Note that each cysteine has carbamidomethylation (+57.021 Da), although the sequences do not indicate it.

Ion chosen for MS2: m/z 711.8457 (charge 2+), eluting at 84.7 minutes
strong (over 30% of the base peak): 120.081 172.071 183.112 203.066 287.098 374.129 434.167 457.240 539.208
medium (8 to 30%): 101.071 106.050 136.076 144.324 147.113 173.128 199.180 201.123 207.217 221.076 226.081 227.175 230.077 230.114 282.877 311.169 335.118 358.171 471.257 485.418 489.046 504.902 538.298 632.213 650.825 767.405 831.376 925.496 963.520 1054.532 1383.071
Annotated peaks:
106.050,y1
221.076,y2
335.118,y3
539.208,y5
201.123,b2
457.240,b4
203.066,y2-H2O
374.129,y4-H2O
183.112,b2-H2O
311.169,b3-H2O
767.405,b7-H2O
173.128,a2
287.098,internal GND
358.171,internal TQQ
434.167,internal FGND
471.257,internal TQQL
101.071,Imm-Q
120.081,Imm-F
Call: VTQQLNTVFGNDS (0.99)
Modified residues: none
Mass error: -1.3 ppm
Intensity explained: 54%
Organism: Sparus aurata
Precursor neutral mass: 1421.677 Da
Order not fixed by the main ion series: V1-T2, L5-V8, F9-G10

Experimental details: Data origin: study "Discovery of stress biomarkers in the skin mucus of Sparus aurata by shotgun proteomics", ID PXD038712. The sample was prepared from Sparus aurata. The sample: material: skin mucus; treatment: hypoxia. Proteolytic enzyme: trypsin. The instrument in this experiment was Q Exactive.